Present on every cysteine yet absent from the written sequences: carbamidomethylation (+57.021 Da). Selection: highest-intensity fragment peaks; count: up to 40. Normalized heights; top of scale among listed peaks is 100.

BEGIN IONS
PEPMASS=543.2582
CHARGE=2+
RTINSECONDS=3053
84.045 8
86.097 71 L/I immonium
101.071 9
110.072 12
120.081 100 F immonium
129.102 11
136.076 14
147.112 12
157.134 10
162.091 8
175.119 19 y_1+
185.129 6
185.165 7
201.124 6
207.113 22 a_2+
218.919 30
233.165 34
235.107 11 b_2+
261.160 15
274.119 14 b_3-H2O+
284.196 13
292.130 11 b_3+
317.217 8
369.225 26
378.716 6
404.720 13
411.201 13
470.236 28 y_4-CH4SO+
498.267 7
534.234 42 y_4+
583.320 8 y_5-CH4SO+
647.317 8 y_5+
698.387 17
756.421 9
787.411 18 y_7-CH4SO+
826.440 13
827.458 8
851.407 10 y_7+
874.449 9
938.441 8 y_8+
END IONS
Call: FSGFIPM(ox)DR, 99%
Mods: oxidation on M7
Calculated mass: 1084.5012 Da
Error: +0.6 ppm
Intensity explained: 53%
Bonds covered: 6 of 8
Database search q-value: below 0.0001
Precursor neutral mass: 1084.502 Da
Order taken from the database: P6-D8
Further peaks fit a co-eluting peptide: FLQSLEPPR (2+, m/z 543.80): b_2+ 261.160, y_3+ 369.225, y_4+ 498.267, y_6+ 698.387, y_7+ 826.440

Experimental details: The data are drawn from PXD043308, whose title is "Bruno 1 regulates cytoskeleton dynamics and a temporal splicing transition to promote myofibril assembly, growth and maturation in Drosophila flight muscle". Source organism: Drosophila melanogaster. Sample conditions: material: flight muscle. The sample was digested using trypsin. Acquired on Q Exactive HF with HCD.